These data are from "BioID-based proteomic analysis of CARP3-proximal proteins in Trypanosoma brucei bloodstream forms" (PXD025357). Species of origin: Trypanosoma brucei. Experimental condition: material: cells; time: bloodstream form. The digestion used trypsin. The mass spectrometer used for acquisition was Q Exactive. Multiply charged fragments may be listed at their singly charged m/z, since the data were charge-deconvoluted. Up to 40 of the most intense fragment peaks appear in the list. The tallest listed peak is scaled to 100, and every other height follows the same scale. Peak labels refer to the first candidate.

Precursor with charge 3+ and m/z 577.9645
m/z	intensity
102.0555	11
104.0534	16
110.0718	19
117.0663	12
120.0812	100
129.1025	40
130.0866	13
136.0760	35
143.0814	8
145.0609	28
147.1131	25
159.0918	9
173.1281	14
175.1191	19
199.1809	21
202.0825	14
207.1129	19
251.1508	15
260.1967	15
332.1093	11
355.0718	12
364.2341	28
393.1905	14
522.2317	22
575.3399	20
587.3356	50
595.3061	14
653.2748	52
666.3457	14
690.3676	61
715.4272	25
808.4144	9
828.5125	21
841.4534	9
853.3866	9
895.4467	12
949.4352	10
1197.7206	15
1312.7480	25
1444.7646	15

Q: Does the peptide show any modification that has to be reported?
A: No reportable modification.

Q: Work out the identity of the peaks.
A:
175.1191 y1+ +R
587.3356 y5+
715.4272 y6+ +K
828.5125 y7+ +L
1197.7206 y11+
1312.7480 y12+ +D
145.0609 b2+ +SG
202.0825 b3+ +G
117.0663 a2+
104.0534 M immonium

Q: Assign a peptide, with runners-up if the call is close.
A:
1. SGGSMDAANLLKPMLAR (90%)

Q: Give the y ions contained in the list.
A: y1, y5, y6, y7, y11 and y12.

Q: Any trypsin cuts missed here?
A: No, none.

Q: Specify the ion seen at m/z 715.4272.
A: The annotation at m/z 715.4272 is y6+, which stands for the last 6 residues (KPMLAR), charge 1+.